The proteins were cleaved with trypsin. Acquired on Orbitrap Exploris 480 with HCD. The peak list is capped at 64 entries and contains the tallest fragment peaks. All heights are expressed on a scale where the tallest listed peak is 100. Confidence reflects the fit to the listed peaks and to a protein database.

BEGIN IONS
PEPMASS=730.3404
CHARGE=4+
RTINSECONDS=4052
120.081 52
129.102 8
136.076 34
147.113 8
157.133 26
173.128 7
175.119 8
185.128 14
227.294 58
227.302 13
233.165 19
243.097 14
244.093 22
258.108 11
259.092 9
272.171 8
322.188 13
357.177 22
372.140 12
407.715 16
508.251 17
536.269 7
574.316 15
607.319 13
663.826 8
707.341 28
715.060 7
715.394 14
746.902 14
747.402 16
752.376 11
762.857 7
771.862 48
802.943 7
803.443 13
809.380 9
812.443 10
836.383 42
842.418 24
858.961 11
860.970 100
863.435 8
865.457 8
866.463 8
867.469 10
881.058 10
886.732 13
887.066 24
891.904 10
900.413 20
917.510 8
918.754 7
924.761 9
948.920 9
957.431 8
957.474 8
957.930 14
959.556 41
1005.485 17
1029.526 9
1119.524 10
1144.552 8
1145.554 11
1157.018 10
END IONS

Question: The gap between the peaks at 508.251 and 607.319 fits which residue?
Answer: The residue matching the gap of 99.068 is valine (V), residue mass 99.068.

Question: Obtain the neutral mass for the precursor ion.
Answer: The neutral mass is 2917.332 Da, from (m/z − 1.00728) × 4.

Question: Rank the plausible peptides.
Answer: {"FLDRYFYNQEESVRFDSDVGEFR": "near certain"}

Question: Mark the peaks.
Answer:
120.081 imm. F
136.076 imm. Y
175.119 y1
233.165 a2
322.188 y2
508.251 y4
607.319 y5
663.826 y11++
707.341 y12++
762.857 y13-H2O++
771.862 y13++
809.380 y7
836.383 y14++
842.418 b6
886.732 y21+++
887.066 y21+++ 13C
891.904 y15-NH3++
900.413 y15++
948.920 y16-NH3++
957.431 y16++
957.930 y16++ 13C
1005.485 b7
1119.524 b8